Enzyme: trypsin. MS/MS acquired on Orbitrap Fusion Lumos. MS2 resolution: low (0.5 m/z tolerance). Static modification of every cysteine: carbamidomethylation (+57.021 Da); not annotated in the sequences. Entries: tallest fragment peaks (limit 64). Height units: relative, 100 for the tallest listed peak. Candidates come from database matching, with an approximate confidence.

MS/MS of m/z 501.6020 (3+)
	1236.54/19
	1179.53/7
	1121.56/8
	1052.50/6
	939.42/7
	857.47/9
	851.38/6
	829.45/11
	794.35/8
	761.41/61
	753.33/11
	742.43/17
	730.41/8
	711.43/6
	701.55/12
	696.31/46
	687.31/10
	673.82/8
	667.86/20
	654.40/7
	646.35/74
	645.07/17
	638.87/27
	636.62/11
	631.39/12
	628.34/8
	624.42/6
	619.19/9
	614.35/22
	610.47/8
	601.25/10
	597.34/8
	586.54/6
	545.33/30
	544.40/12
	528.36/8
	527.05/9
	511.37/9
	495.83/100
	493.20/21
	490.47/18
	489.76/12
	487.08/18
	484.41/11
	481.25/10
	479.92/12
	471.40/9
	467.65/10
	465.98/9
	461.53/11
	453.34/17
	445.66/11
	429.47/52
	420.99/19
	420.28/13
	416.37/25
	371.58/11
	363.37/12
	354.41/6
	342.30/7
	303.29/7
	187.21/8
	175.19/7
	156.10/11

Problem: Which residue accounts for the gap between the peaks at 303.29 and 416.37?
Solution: The observed gap, 113.08, agrees with the residue mass of leucine or isoleucine (L/I), 113.08.

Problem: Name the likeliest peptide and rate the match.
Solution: TLRENKDTEIQR
Posterior probability: 99%

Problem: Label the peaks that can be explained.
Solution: 175.19: y1, 187.21: a2, 303.29: y2, 416.37: y3, 420.28: b7-H2O++, 429.47: b7++, 445.66: y7++, 479.92: b8++, 495.83: p-H2O+++, 528.36: y4-NH3, 544.40: b9++, 545.33: y4, 597.34: b5-NH3, 601.25: b10++, 614.35: b5, 628.34: y5-H2O, 645.07: y10++, 646.35: y5, 701.55: y11++, 742.43: b6, 761.41: y6, 857.47: b7